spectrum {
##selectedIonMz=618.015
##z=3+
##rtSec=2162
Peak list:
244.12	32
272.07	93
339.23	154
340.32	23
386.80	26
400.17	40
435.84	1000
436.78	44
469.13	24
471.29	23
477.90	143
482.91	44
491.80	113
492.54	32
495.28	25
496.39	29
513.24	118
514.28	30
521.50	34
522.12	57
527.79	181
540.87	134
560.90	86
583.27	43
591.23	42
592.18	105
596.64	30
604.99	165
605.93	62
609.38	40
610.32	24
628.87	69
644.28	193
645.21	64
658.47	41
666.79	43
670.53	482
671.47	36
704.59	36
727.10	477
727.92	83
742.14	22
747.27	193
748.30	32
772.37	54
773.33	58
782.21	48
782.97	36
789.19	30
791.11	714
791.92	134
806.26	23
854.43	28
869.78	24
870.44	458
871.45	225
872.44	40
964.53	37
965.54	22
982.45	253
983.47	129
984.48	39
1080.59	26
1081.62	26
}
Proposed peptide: DGVQLMKPIPDLDGLLK 99%
PTMs: none | Chemical formula: C83H142N20O25S | Matched intensity: 71% | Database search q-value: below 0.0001 | Stretches of unproven order: D1-G2, P8-I9, L12-K17
Fragment annotation:
435.84  y(8)(2+)
791.11  y(14)(2+)
670.53  y(12)(2+)
727.10  y(13)(2+)
870.44  y(8)
982.45  b(9)
871.45  y(8) M+1
644.28  b(6)
527.79  y(14)(3+)
604.99  y(11)(2+)
540.87  y(10)(2+)
513.24  b(5)
491.80  b(9)(2+)
272.07  b(3)
560.90  y(15)(3+)
645.21  b(6) M+1
773.33  y(7)
772.37  b(7)
658.47  y(6)
400.17  b(4)
964.53  b(9)-H2O
244.12  a(3)
514.28  b(5) M+1
1080.59  y(10)
495.28  b(5)-H2O

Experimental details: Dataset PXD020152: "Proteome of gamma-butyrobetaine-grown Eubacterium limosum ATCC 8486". This one is from Eubacterium limosum. The sample: strain: ATCC 8486; genome: CP019962.1; material: cells; treatment: gamma-butyrobetaine as growth substrate; dose: 50 mM; medium: defined anaerobic low salt medium. Proteins were proteolysed with trypsin. The measurements were made on Orbitrap Fusion. MS2 resolution: low (0.5 m/z tolerance).